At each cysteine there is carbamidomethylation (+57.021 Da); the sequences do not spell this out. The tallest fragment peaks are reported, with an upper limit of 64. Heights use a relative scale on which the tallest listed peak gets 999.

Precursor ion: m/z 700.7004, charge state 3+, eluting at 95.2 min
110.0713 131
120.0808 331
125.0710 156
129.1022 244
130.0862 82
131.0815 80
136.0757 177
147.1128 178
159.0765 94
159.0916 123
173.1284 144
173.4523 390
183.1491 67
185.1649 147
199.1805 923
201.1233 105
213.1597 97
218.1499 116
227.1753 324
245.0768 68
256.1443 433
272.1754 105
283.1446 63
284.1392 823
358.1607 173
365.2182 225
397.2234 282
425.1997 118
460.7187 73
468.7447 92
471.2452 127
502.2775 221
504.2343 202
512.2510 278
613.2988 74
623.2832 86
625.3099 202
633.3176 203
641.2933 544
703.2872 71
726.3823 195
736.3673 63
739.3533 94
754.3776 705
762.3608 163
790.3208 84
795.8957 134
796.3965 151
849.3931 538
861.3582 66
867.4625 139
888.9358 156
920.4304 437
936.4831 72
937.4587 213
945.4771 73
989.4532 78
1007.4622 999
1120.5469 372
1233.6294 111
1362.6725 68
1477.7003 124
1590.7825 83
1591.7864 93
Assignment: LLPWIDELLSASEMHFAK, probability 0.99
Chemical formula: C98H150N22O27S; Calculated monoisotopic mass: 2099.0761 Da; Precursor mass error: +1.5 ppm; Intensity explained: 84%; Backbone bonds with an ion: 16 of 17; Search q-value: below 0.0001; Protein: Fructose-bisphosphate aldolase (fba, A0AA86ALR9); Neutral mass: 2099.079 Da; Stretches of unproven order: none
Explained peaks: 110.0713: immonium H, 120.0808: immonium F, 129.1022: y1-H2O, 130.0862: y1-NH3, 131.0815: internal SA-CO, 147.1128: y1, 159.0765: internal SA, 159.0916: immonium W, 199.1805: a2, 201.1233: y2-NH3, 218.1499: y2, 227.1753: b2, 245.0768: internal DE, 256.1443: internal PW-CO, 284.1392: internal PW, 358.1607: internal IDE, 365.2182: y3, 397.2234: internal LPW, 425.1997: y7++, 460.7187: y8++, 471.2452: internal IDEL, 502.2775: y4, 504.2343: y9++, 512.2510: internal PWID, 625.3099: y16+++, 633.3176: y5, 641.2933: internal PWIDE, 739.3533: y13++, 754.3776: internal PWIDEL, 762.3608: y6, 795.8957: y14++, 796.3965: y14++ M+1, 849.3931: y7, 867.4625: b7, 888.9358: y15++, 920.4304: y8, 937.4587: y16++, 989.4532: y9-H2O, 1007.4622: y9, 1120.5469: y10, 1233.6294: y11, 1362.6725: y12, 1477.7003: y13, 1590.7825: y14, 1591.7864: y14 M+1

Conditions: Organisms in this study: Sulfurospirillum multivorans and Sulfurospirillum cavolei NBRC 109482. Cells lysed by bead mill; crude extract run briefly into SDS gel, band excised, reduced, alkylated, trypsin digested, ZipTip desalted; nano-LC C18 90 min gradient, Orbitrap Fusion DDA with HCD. The sample: material: cells; extract: crude extract, short SDS gel cleanup. Protease used: trypsin. Precursors were fragmented using HCD; instrument: Orbitrap Fusion.